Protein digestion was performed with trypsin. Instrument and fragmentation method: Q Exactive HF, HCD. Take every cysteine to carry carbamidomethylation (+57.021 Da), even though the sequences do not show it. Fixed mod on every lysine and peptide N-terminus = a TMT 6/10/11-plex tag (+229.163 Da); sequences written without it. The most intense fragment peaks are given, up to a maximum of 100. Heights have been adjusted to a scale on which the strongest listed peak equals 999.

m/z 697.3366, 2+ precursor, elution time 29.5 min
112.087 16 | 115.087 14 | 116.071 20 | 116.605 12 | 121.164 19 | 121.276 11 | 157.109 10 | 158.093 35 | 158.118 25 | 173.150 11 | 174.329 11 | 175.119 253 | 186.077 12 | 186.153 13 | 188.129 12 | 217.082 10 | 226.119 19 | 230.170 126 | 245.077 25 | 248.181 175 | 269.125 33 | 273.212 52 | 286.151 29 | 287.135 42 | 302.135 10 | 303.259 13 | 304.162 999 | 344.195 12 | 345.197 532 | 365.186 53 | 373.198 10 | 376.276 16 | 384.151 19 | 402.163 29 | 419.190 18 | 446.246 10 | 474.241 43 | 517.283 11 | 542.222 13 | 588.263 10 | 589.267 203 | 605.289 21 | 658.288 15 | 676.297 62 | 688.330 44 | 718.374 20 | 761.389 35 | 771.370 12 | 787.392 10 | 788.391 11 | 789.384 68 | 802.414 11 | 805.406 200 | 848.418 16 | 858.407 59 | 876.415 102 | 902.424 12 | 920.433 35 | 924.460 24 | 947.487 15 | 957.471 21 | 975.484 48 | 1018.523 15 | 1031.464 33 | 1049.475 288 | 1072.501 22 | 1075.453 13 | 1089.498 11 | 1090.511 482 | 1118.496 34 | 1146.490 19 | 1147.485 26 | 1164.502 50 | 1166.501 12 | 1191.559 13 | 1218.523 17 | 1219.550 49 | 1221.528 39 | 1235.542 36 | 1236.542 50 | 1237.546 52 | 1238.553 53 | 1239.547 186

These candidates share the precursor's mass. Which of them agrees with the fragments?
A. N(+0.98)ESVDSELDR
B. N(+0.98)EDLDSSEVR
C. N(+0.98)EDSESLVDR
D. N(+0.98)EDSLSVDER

D (N(+0.98)EDSLSVDER). Looking at matched b and y ions, we get 6 for A, 8 for B, 10 for C and 17 for D.

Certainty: confident, 99%
Peak annotations:
m/z 175.119: y1
m/z 304.162: y2
m/z 419.190: y3
m/z 605.289: y5
m/z 718.374: y6
m/z 805.406: y7
m/z 920.433: y8
m/z 1049.475: y9
m/z 345.197: b1
m/z 474.241: b2
m/z 589.267: b3
m/z 676.297: b4
m/z 789.384: b5
m/z 876.415: b6
m/z 975.484: b7
m/z 1090.511: b8
m/z 1219.550: b9
m/z 157.109: y1-H2O
m/z 158.093: y1-NH3
m/z 286.151: y2-H2O
m/z 287.135: y2-NH3
m/z 402.163: y3-NH3
m/z 588.263: y5-NH3
m/z 787.392: y7-H2O
m/z 902.424: y8-H2O
m/z 1031.464: y9-H2O
m/z 658.288: b4-H2O
m/z 771.370: b5-H2O
m/z 858.407: b6-H2O
m/z 957.471: b7-H2O
m/z 1072.501: b8-H2O
m/z 446.246: a2
m/z 761.389: a5
m/z 848.418: a6
m/z 947.487: a7
m/z 1191.559: a9
m/z 688.330: p-H2O^2
m/z 217.082: int. ED-CO
m/z 245.077: int. ED
m/z 302.135: int. SVD
m/z 112.087: immonium R-NH3
m/z 230.170: whole tag